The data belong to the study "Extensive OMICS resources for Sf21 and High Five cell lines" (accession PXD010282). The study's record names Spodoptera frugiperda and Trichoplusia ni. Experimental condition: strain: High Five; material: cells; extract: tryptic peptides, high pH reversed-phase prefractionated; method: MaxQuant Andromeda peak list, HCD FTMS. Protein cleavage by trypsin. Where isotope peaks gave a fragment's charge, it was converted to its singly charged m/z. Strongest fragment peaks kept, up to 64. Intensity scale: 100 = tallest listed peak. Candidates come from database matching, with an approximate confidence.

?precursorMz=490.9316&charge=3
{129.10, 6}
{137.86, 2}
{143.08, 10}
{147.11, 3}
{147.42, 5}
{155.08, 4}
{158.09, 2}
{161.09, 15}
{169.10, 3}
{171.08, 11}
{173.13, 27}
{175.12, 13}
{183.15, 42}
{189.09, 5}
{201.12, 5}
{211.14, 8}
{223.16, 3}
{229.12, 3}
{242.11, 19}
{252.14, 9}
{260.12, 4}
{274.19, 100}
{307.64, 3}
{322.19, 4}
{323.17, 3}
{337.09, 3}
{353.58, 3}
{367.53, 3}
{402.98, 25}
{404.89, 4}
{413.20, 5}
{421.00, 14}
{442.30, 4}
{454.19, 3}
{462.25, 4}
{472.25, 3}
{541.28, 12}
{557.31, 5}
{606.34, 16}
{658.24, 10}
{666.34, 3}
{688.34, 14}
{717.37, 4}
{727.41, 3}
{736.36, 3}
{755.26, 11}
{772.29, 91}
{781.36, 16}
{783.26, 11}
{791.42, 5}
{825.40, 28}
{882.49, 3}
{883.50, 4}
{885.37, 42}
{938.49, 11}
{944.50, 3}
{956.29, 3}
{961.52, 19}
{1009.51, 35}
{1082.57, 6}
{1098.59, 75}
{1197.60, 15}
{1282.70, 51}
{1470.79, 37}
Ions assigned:
m/z 175.12: y1
m/z 274.19: y2
m/z 557.31: y5
m/z 961.52: y8
m/z 1098.59: y9
m/z 1282.70: y11
m/z 189.09: b2
m/z 260.12: b3
m/z 1082.57: b10
m/z 1197.60: b11
m/z 158.09: y1-17
m/z 944.50: y8-17
m/z 472.25: y8-18^2+
m/z 541.28: y9-17^2+
m/z 171.08: b2-18
m/z 242.11: b3-18
m/z 161.09: a2
m/z 1470.79: prec
m/z 169.10: int(PA)
m/z 322.19: int(ALH)
Top candidate: STALHFTRPADVR
ID confidence: almost certain, 99%
Mods: none | Calculated monoisotopic mass: 1469.7739 Da | Bonds covered: 8 of 12 | Source protein: BRD4-interacting chromatin-remodeling complex-associated protein isoform X1 (LOC113491872, A0A7E5V9A2) | Residues: 542-554 | Precursor neutral mass: 1469.773 Da